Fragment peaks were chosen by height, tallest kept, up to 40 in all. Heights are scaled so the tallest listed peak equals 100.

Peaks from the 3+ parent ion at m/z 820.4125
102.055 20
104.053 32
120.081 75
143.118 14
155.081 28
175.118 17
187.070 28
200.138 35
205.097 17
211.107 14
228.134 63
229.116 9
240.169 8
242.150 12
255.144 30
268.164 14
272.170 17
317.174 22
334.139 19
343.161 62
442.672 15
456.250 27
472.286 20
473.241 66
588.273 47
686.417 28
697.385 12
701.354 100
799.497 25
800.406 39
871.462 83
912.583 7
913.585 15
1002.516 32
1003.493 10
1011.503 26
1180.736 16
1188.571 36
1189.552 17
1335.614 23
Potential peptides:
1. NLDILQQGEIFGEMAVLDNSPR - near certain, 99%
PTMs: none
Bond coverage: 14 of 21
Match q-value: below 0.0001
Protein: Cyclic nucleotide-binding domain-containing protein (HMPREF9195_00482, A0AA87NSR7)
Position in protein: 51-72
Stretches of unproven order: N1-L2, L5-Q6, Q7-E9, G12-E13, A15-V16, N19-S20
Fragment matches:
102.06  imm. E
104.05  imm. M
120.08  imm. F
175.12  y1+
187.07  internal-GE
200.14  a2+
205.10  internal-FG
211.11  b2-NH3+
228.13  b2+
229.12  internal-LD
242.15  internal-LQ
255.14  y2-NH3+
272.17  y2+
334.14  internal-FGE
343.16  b3+
456.25  b4+
473.24  y4+
588.27  y5+
697.39  b6+
701.35  y6+
871.46  y8+
1002.52  y9+
1011.50  b9+
1188.57  y11+
1335.61  y12+
Apparently also in the isolation window: LPDPNNPDWVEPGIILTIPSLR (3+), giving y4+ 472.29, y6+ 686.42, y7+ 799.50, y8+ 912.58

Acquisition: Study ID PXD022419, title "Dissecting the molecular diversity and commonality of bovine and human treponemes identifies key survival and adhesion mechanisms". Proteins were digested with trypsin. Spectra were acquired on Q Exactive.